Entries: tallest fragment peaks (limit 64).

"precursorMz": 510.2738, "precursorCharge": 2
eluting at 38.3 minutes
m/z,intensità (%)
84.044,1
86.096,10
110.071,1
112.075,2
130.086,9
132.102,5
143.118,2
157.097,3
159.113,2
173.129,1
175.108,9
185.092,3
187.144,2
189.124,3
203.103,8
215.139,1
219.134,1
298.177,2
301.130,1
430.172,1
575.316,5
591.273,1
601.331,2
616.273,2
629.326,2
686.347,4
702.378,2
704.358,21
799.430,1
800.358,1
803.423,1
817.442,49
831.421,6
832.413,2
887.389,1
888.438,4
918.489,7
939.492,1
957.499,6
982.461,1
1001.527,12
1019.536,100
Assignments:
132.10,y1
189.12,y2
575.32,y5
704.36,y6
817.44,y7
918.49,y8
203.10,b2
601.33,b5
702.38,b6
831.42,b7
888.44,b8
686.35,y6-H2O
799.43,y7-H2O
185.09,b2-H2O
298.18,b3-H2O
175.11,a2
803.42,a7
1019.54,prec
187.14,int TL-CO
215.14,int TL
84.04,imm E-H2O
86.10,imm L/I
Candidates:
1. TTLERTEGL (very strong, 99%)
Mods: none
Elemental formula: C42H74N12O17
Monoisotopic mass: 1018.5295 Da
Protein match: Eukaryotic translation initiation factor 2 subunit 1 (EIF2S1, P05198)
Position in protein: 240-248
Taxon: Homo sapiens

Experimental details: Organism of origin: Homo sapiens. Sample details: run type: fraction series; strain: SK-N-MC expressing HLA-A*02:01; material: cells; health: Ewing sarcoma; treatment: untreated; extract: HLA class I peptides (bb7.2 immunoprecipitation); fraction: 4. Digestion: none; peptides measured without protease treatment. Which instrument? Orbitrap Fusion.